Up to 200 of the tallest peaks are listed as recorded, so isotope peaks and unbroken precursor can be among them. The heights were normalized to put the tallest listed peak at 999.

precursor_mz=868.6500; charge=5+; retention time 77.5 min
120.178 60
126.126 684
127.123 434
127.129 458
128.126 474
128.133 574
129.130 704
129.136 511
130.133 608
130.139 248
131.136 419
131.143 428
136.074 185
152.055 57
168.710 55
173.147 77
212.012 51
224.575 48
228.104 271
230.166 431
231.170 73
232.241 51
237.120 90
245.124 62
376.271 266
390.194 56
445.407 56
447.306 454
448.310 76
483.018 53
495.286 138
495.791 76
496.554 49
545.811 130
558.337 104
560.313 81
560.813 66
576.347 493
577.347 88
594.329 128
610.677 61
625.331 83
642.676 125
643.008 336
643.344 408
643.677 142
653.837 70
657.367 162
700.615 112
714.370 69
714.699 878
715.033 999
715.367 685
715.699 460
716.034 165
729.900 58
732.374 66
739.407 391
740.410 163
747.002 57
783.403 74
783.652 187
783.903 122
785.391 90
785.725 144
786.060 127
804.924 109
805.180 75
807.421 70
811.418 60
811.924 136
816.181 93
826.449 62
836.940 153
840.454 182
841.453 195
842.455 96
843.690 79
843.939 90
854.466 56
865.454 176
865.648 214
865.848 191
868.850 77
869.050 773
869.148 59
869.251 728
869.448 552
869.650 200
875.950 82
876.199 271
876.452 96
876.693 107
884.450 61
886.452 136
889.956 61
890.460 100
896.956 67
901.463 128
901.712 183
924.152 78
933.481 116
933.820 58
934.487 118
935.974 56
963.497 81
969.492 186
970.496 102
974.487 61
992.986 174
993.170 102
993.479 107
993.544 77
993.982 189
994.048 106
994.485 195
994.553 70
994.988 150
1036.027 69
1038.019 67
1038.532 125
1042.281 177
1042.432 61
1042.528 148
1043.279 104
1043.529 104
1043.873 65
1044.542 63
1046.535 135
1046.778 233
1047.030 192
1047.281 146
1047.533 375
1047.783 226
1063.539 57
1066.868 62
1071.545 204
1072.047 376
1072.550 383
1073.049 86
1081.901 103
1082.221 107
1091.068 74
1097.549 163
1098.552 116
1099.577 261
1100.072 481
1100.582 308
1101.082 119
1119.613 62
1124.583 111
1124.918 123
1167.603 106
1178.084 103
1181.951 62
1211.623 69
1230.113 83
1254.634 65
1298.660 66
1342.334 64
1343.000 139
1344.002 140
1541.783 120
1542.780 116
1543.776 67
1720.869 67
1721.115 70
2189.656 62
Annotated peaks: tag reporter = 126.126 | tag reporter = 127.123 | tag reporter = 127.129 | tag reporter = 128.126 | tag reporter = 128.133 | tag reporter = 129.130 | tag reporter = 129.136 | tag reporter = 130.133 | tag reporter = 130.139 | tag reporter = 131.136 | tag reporter = 131.143 | Imm-Y = 136.074 | cleaved tag = 230.166 | cleaved tag isotope = 231.170 | y1 = 376.271 | b1 = 390.194 | y2 = 447.306 | y2 isotope = 448.310 | b4 2+ = 495.286 | b4 2+ isotope = 495.791 | y3-H2O = 558.337 | DSK[TMT6plex] internal = 560.313 | y3 = 576.347 | y3 isotope = 577.347 | b6 2+ = 625.331 | b10 3+ = 642.676 | b7 2+ = 653.837 | PDSK[TMT6plex] internal = 657.367 | b12 3+ = 714.699 | b12 3+ isotope = 715.033 | b12 3+ 2nd isotope = 715.367 | b12 3+ 3rd isotope = 715.699 | y4 = 739.407 | y4 isotope = 740.410 | b14 3+ = 785.391 | b14 3+ isotope = 785.725 | b14 3+ 2nd isotope = 786.060 | y5 = 840.454 | y5 isotope = 841.453 | y5 2nd isotope = 842.455 | b16 3+ = 933.481 | b16 3+ isotope = 933.820 | y6 = 969.492 | y6 isotope = 970.496 | y13 2+ = 993.544 | y13 2+ isotope = 994.048 | y13 2+ 2nd isotope = 994.553 | y14-NH3 2+ = 1042.528 | b12 2+ = 1071.545 | b12 2+ isotope = 1072.047 | b12 2+ 2nd isotope = 1072.550 | b12 2+ 3rd isotope = 1073.049 | y15-NH3 2+ = 1091.068 | y7 = 1097.549 | y7 isotope = 1098.552 | y15 2+ = 1099.577 | y15 2+ isotope = 1100.072 | y15 2+ 2nd isotope = 1100.582 | y15 2+ 3rd isotope = 1101.082 | y11 = 1541.783 | y11 isotope = 1542.780 | y11 2nd isotope = 1543.776
Assignment: [TMT6plex]-C[Carbamidomethyl]K[TMT6plex]LEEMGFK[TMT6plex]DTDPDSK[TMT6plex]PFSLQETYEAK[TMT6plex] (prob. 0.99)
Elemental formula: C179[13C]20H313N38[15N]5O59S2 | Calculated monoisotopic mass: 4338.2778 Da | Mass error: -14.8 ppm | Matched intensity: 55% | Residues the ladder does not order: K2-E4, E5-M6, F8-D10, T11-D12, P13-D14, S15-K16, P17-L20

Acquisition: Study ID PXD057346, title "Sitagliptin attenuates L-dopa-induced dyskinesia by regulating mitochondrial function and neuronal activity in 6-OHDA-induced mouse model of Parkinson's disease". Species sampled: Mus musculus. Sample conditions: run type: fraction series; material: striatum; mixed conditions: vehicle + L-dopa and sitagliptin + L-dopa; fraction: fraction 05. Proteins were cut into peptides with trypsin. Spectra were recorded on Orbitrap Exploris 240 using HCD fragmentation.